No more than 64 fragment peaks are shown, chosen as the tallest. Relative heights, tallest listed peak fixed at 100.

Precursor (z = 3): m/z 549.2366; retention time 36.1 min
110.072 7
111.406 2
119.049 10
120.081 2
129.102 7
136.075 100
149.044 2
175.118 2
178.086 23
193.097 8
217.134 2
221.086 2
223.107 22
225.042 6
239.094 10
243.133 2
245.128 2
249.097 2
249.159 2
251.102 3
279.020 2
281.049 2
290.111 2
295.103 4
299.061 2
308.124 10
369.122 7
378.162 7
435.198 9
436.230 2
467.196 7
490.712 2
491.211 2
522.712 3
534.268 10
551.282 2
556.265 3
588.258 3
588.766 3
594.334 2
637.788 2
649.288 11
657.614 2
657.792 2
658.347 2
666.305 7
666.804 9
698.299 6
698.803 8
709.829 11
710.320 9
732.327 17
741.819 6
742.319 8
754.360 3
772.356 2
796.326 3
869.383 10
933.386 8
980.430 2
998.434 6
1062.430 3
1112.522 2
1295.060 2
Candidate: YSGYLEHM[+15.9949]DRPFD - 99%
Modified residues: oxidation on M8
Molecular formula: C73H100N18O24S
Precursor mass error: +0.1 ppm
Protein match: Inactive peptidyl-prolyl cis-trans isomerase FKBP6 (FKBP6, O75344)
Measured neutral mass: 1644.688 Da
Residues the ladder does not order: P11-D13
Ions assigned: 378.162 (y3 +PFD), 534.268 (y4 +R), 649.288 (y5 +D), 796.326 (y6 +M[+15.9949]), 933.386 (y7 +H), 467.196 (y7(2+)), 1062.430 (y8 +E), 588.258 (y9(2+) +L), 698.299 (y11(2+) +GY), 741.819 (y12(2+) +S), 251.102 (b2 +YS), 308.124 (b3 +G), 732.327 (y6-CH4SO), 869.383 (y7-CH4SO), 435.198 (y7-CH4SO(2+)), 998.434 (y8-CH4SO), 522.712 (y8-H2O(2+)), 556.265 (y9-CH4SO(2+)), 666.305 (y11-CH4SO(2+)), 290.111 (b3-H2O), 223.107 (a2), 217.134 (int. PF-CO), 243.133 (int. LE), 245.128 (int. PF), 110.072 (immonium H), 120.081 (immonium F), 136.075 (immonium Y), 666.804 (y11-CH4SO(2+) isotope), 698.803 (y11(2+) isotope), 742.319 (y12(2+) isotope)

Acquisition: Sample source (organism): Homo sapiens. Acquired with HCD fragmentation.